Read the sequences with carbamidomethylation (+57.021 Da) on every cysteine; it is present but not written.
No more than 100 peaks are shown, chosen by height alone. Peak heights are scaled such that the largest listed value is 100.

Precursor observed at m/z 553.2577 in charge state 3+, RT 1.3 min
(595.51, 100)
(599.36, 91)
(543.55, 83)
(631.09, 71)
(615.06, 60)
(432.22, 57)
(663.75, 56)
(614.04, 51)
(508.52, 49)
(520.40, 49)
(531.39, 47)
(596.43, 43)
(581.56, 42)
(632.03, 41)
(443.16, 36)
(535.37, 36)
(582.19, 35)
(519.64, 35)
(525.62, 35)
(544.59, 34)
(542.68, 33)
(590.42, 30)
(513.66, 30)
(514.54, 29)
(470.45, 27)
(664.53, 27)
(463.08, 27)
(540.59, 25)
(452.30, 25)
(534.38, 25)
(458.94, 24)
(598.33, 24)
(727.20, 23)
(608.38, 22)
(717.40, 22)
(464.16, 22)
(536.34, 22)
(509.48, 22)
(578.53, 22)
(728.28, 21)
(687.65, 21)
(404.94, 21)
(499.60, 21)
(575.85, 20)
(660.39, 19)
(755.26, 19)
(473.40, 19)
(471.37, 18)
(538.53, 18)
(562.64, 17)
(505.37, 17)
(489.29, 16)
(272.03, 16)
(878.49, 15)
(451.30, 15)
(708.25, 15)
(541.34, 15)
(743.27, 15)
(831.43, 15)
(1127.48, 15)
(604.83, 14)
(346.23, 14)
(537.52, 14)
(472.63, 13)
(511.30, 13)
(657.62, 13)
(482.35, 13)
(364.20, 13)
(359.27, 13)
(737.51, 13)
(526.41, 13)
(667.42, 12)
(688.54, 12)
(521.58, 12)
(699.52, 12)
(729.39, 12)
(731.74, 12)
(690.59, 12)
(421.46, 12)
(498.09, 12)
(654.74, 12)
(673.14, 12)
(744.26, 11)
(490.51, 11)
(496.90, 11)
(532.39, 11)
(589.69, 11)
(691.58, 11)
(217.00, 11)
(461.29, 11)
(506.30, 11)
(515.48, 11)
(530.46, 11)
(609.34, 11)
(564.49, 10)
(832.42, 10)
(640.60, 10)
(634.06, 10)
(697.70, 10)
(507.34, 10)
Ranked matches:
#1 EIAFFFGEGEVCPR (firm)
Modified residues: only the fixed ones
Calculated mass: 1656.7606 Da
Precursor error: -5.6 ppm
Intensity explained: 21%
Bonds covered: 10 of 13
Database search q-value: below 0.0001
Residues whose order the peaks leave open: E1-I2, G7-E8, P13-R14
Ion assignments: 272.03 = y2, 432.22 = y3, 452.30 = y8++, 461.29 = b4, 525.62 = y9++, 531.39 = y4, 532.39 = y4 isotope, 564.49 = b10++, 599.36 = y10++, 608.38 = b5, 609.34 = b5 isotope, 614.04 = b11++, 660.39 = y5, 673.14 = y11++, 708.25 = y12++, 717.40 = y6, 755.26 = b6, 1127.48 = b10

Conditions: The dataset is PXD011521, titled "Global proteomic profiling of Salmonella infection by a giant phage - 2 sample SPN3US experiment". Cells pelleted and boiled in SDS buffer; SDS-PAGE with six gel slices per lane; TCEP reduction, iodoacetamide alkylation, trypsin digestion; label-free HPLC-ESI-MS/MS on an LTQ Orbitrap Velos Pro. Peptides were generated by digestion with trypsin. Measured on LTQ Orbitrap Velos. Fragment masses are of low resolution, good to about 0.5 m/z.